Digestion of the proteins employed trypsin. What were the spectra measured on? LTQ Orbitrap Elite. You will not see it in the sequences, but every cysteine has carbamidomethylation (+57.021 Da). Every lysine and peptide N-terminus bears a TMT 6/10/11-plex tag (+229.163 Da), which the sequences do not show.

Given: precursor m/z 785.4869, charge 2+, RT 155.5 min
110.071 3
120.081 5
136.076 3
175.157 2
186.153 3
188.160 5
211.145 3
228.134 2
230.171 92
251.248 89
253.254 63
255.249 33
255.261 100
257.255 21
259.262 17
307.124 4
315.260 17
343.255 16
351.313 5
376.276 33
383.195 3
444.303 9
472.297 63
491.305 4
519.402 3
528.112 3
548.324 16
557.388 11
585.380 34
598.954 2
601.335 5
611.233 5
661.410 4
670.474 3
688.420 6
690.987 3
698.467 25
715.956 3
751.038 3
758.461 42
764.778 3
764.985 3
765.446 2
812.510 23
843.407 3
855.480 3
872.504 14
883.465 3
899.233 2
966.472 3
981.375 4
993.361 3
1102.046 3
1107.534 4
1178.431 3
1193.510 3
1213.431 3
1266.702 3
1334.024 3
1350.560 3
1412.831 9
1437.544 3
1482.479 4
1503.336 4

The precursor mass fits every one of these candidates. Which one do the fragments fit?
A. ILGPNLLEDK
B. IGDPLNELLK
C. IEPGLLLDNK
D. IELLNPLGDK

Best fit: D
b and y ions that find a matching peak: 3 for A, 2 for B, 3 for C and 11 for D.

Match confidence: near certain, 99%
Fragment matches:
230.171 → intact tag
315.260 → a1
343.255 → b1
376.276 → y1
383.195 → int PLGD
444.303 → a2
472.297 → b2
491.305 → y2
548.324 → y3
557.388 → a3
585.380 → b3
661.410 → y4
670.474 → a4
698.467 → b4
758.461 → y5
812.510 → b5
855.480 → y6-NH3
872.504 → y6